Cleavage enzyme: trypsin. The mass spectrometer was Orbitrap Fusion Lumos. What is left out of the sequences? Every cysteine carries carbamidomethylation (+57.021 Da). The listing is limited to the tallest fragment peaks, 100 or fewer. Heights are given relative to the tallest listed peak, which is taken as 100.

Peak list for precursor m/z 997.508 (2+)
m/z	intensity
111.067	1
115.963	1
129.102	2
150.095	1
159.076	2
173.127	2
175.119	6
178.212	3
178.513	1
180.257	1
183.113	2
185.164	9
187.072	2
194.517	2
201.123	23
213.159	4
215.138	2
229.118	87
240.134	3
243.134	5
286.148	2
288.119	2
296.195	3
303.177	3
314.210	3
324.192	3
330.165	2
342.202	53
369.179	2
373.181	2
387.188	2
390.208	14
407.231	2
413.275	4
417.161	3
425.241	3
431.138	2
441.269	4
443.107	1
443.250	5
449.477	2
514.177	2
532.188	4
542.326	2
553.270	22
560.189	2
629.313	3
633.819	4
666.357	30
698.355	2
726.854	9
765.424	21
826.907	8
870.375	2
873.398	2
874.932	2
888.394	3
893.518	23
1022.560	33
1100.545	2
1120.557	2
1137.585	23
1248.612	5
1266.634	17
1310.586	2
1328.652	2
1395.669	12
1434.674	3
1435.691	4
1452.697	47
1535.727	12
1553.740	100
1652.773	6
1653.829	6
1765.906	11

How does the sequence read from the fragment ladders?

The precursor has m/z 997.508 and charge 2+, which gives a neutral mass of 1993.001 Da.

y series read C-terminus first; origin at water plus a proton (19.018):
y1 175.119: +156.101 = R
y2 303.177: +128.058 = Q
y3 390.208: +87.031 = S
y4 553.270: +163.062 = Y
y5 666.357: +113.087 = L/I
y6 765.424: +99.067 = V
y7 893.518: +128.094 = K
y8 1022.560: +129.042 = E
y9 1137.585: +115.025 = D
y10 1266.634: +129.049 = E
y11 1395.669: +129.035 = E
y12 1452.697: +57.028 = G
y13 1553.740: +101.043 = T
y15 1765.906: +212.166 = possibly L/I + V (order not shown)
Beyond the last y ion, up to the whole peptide (MH+): 228.10 = possibly D + L/I, or E + V, or M + P, or N + N (order not shown)

b series | from N-terminus | start H+ (1.007):
b2 229.118: +228.111 = possibly D + L/I, or E + V, or M + P (order not shown)
b3 342.202: +113.084 = L/I
b4 441.269: +99.067 = V
b? 1328.652: +887.383 = an unresolved gap

So far the sequence reads [gap 228.111]LVTGEEDEKVLYSQR, with masses in place of the unread parts. L stands for leucine or isoleucine, which have the same mass.

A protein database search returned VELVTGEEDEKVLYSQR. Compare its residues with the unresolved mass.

- VE: calculated 228.111, observed 228.111
Total: 1993.000 Da calculated, 1993.001 Da from the precursor.

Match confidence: 0.99
Peaks accounted for:
| m/z | ion |
|---|---|
| 159.08 | int(TG) |
| 175.12 | y1+ |
| 185.16 | int(LV-CO) |
| 187.07 | int(GE) |
| 201.12 | a2+ |
| 213.16 | int(LV) |
| 215.14 | int(EL-CO) |
| 229.12 | b2+ |
| 243.13 | int(EL) |
| 286.15 | y2-NH3+ |
| 288.12 | int(TGE) |
| 303.18 | y2+ |
| 314.21 | a3+ |
| 324.19 | b3-H2O+ |
| 342.20 | b3+ |
| 373.18 | y3-NH3+ |
| 387.19 | int(VTGE) |
| 390.21 | y3+ |
| 413.28 | a4+ |
| 417.16 | int(TGEE) |
| 431.14 | int(GEED) |
| 441.27 | b4+ |
| 443.25 | int(ELVT) |
| 553.27 | y4+ |
| 633.82 | y10++ |
| 666.36 | y5+ |
| 726.85 | y12++ |
| 765.42 | y6+ |
| 826.91 | y14++ |
| 874.93 | y15-NH3++ |
| 893.52 | y7+ |
| 1022.56 | y8+ |
| 1120.56 | y9-NH3+ |
| 1137.59 | y9+ |
| 1248.61 | y10-H2O+ |
| 1266.63 | y10+ |
| 1328.65 | b12+ |
| 1395.67 | y11+ |
| 1434.67 | y12-H2O+ |
| 1452.70 | y12+ |
| 1535.73 | y13-H2O+ |
| 1553.74 | y13+ |
| 1765.91 | y15+ |